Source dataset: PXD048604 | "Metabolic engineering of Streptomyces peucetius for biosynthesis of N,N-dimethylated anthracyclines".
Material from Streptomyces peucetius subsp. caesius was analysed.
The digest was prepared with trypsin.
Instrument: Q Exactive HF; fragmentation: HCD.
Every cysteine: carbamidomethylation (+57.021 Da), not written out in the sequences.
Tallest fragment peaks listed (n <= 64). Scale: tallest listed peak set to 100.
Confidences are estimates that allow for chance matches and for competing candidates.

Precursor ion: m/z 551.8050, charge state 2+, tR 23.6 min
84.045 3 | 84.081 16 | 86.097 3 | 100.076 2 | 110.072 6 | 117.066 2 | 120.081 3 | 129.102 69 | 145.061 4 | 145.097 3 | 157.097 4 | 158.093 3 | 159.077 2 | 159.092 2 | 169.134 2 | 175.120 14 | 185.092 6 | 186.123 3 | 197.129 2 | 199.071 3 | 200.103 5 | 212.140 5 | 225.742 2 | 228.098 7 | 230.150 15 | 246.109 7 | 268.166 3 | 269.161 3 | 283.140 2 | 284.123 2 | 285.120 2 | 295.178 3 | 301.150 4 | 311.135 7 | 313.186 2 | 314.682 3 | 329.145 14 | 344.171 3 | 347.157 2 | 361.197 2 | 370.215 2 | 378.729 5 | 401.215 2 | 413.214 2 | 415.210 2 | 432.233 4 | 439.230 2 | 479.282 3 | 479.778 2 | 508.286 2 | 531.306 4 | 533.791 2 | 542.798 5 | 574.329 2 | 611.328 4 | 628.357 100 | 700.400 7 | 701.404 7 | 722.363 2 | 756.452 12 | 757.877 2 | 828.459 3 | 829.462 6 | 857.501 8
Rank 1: SGTTKPVAWR (0.99)
Molecular formula: C49H79N15O14
Precursor error: +2.1 ppm
Intensity explained: 59%
Cleavages seen: 9 of 9
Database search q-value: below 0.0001
Measured neutral mass: 1101.595 Da
Residues whose order the peaks leave open: none
Matched peaks: {"y5": 628.357, "imm. K-17": 84.081, "TK internal": 230.150, "b4-18": 329.145, "y1": 175.120, "y6": 756.452, "y7": 857.501, "b3-18": 228.098, "b3": 246.109, "y6^2": 378.729, "TK-18 internal": 212.140, "prec-18^2": 542.798, "y4": 531.306, "y5-17": 611.328, "b2": 145.061, "y3": 432.233, "y5^2": 314.682, "y1-17": 158.093, "y2-17": 344.171, "PVA internal": 268.166, "PV-28 internal": 169.134, "y8^2": 479.778, "y6-17^2": 370.215, "b4": 347.157, "imm. W": 159.092, "y2": 361.197, "a2": 117.066, "GT internal": 159.077, "y9^2": 508.286, "y3-17": 415.210, "PV internal": 197.129}